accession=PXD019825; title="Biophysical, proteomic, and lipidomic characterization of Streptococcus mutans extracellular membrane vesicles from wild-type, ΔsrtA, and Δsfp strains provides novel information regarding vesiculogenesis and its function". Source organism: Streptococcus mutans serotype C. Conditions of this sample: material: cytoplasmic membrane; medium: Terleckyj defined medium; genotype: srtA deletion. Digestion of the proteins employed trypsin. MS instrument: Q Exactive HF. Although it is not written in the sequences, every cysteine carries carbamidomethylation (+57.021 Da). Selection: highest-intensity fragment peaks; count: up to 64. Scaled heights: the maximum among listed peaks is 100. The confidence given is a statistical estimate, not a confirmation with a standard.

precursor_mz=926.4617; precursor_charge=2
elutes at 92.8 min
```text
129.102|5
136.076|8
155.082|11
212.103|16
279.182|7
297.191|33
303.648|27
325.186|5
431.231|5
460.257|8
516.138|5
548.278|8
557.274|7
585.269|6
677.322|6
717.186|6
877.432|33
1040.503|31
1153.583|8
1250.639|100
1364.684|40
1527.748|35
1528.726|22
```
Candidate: GPGIYNPLYSIENATSR
Reliability: 99%
Precursor mass error: -4.0 ppm
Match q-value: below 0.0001
Organism: Streptococcus mutans
Measured neutral mass: 1850.909 Da
Fragment ions: 136.076 = immonium Y, 155.082 = b2, 212.103 = b3, 297.191 = a4, 325.186 = b4, 431.231 = internal PGIY, 548.278 = y5, 585.269 = b6-NH3, 677.322 = y6, 877.432 = y8, 1040.503 = y9, 1153.583 = y10, 1250.639 = y11, 1364.684 = y12, 1527.748 = y13